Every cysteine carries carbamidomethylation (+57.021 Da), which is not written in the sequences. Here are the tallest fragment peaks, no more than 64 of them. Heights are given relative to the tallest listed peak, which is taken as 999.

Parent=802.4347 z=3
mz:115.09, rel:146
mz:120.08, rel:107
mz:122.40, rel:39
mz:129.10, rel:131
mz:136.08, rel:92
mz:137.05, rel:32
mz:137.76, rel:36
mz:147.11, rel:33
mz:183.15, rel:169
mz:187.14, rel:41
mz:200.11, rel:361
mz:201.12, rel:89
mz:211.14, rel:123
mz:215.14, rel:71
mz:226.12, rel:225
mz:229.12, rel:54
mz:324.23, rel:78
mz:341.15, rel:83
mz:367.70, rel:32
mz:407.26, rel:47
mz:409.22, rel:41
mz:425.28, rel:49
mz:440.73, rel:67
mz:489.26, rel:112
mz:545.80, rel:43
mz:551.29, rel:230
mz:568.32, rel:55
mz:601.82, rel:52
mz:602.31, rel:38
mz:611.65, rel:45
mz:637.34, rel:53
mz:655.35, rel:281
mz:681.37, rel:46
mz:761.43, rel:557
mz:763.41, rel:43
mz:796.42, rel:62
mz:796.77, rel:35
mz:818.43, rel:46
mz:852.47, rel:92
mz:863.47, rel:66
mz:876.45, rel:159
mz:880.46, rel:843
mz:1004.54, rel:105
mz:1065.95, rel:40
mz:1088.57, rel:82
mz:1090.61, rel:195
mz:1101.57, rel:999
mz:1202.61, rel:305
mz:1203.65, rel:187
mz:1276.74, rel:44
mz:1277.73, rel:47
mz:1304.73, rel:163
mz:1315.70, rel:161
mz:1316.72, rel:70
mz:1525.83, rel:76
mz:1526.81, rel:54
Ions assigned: 120.08 F immonium, 183.15 int. PL-CO, 187.14 int. TL-CO, 200.11 b1+, 201.12 int. LS, 211.14 int. PL, 215.14 int. TL, 226.12 int. PQ, 324.23 int. PLL, 341.15 int. PQD, 367.70 b7-H2O++, 409.22 y3+, 425.28 int. PLLT, 440.73 b8++, 489.26 b9++, 545.80 b10++, 551.29 y10++, 568.32 b5+, 601.82 y11++, 637.34 b6-H2O+, 655.35 b6+, 761.43 y7+, 763.41 y14++, 796.42 precursor-H2O+++, 796.77 precursor-NH3+++, 852.47 a8+, 876.45 y8+, 880.46 b8+, 1090.61 b10+, 1101.57 y10+, 1202.61 y11+, 1276.74 a12+, 1304.73 b12+, 1315.70 y12+, 1525.83 y14+
Proposed sequence: [Carbamyl]-RPGTLSPQPLLTPQDPAALSFR, leaning, 75%
Precursor neutral mass: 2404.282 Da

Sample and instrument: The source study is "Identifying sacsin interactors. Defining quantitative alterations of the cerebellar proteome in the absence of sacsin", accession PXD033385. The study covers Homo sapiens and Mus musculus. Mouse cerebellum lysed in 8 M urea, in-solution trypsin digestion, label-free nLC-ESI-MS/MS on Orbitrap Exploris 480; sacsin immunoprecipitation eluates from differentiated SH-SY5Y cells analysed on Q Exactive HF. Conditions of this sample: strain: C57BL/6; material: cerebellum; genotype: Sacs knockout; extract: whole tissue lysate (8 M urea); method: Orbitrap Exploris 480. Cleaved with trypsin. Which fragmentation method? HCD.